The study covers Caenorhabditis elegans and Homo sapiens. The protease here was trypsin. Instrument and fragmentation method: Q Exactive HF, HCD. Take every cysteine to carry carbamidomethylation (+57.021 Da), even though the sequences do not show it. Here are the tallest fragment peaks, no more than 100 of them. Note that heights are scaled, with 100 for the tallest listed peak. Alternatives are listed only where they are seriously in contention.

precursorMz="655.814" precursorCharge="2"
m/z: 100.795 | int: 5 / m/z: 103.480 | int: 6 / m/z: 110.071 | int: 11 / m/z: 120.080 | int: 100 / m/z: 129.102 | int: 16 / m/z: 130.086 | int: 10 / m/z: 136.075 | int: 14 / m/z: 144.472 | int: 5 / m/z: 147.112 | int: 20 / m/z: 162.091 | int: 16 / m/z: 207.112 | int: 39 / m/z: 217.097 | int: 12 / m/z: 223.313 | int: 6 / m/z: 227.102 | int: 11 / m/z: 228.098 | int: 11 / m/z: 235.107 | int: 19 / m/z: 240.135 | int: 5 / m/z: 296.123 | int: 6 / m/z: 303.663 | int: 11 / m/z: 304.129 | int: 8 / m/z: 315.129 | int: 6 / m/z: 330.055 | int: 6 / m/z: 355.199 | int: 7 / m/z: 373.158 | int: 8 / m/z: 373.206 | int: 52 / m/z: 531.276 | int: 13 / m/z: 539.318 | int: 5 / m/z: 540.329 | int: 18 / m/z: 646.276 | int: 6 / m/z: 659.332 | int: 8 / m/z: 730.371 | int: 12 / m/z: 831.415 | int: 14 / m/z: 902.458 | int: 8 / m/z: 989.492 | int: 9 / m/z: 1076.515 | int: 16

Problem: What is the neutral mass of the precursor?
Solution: A neutral mass of 1309.613 Da follows from (m/z − 1.00728) × 2.

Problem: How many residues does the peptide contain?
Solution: Residues: 13.

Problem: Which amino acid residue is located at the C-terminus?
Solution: Residue: lysine (K).

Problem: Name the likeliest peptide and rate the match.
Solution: FSSSATAQGTPEK, secure

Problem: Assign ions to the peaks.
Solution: {"y1+": 147.112, "y3+": 373.206, "y5+": 531.276, "y6+": 659.332, "y7+": 730.371, "y8+": 831.415, "y9+": 902.458, "y10+": 989.492, "y11+": 1076.515, "b2+": 235.107, "y1-H2O+": 129.102, "y1-NH3+": 130.086, "y3-H2O+": 355.199, "b2-H2O+": 217.097, "b3-H2O+": 304.129, "a2+": 207.112, "int(PE)": 227.102, "imm. F": 120.080}